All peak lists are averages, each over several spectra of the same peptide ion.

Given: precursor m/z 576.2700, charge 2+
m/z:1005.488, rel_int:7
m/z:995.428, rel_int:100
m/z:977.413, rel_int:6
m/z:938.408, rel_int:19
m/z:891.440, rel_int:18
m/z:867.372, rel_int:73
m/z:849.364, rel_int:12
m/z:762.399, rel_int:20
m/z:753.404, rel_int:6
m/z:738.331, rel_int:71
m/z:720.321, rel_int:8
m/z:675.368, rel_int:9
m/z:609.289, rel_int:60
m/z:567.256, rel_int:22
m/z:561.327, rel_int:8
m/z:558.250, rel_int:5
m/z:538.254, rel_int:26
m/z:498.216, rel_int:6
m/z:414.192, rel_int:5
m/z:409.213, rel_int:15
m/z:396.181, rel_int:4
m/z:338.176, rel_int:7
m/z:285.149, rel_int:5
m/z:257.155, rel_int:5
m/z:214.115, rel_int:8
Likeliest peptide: GVGAEEAEAYR [very strong]
Modifications: none; Formula: C48H74N14O19; Theoretical neutral mass: 1150.5255 Da; Residues whose order the peaks leave open: G1-V2
What each peak is: 214.115 is b3, 257.155 is a4, 285.149 is b4, 338.176 is y2, 396.181 is b5-18, 409.213 is y3, 414.192 is b5, 498.216 is y9^2, 538.254 is y4, 567.256 is prec-18^2, 609.289 is y5, 720.321 is y6-18, 738.331 is y6, 849.364 is y7-18, 867.372 is y7, 938.408 is y8, 977.413 is b10, 995.428 is y9

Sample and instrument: Origin (species): Zea mays. Ion dissociation was performed by CID.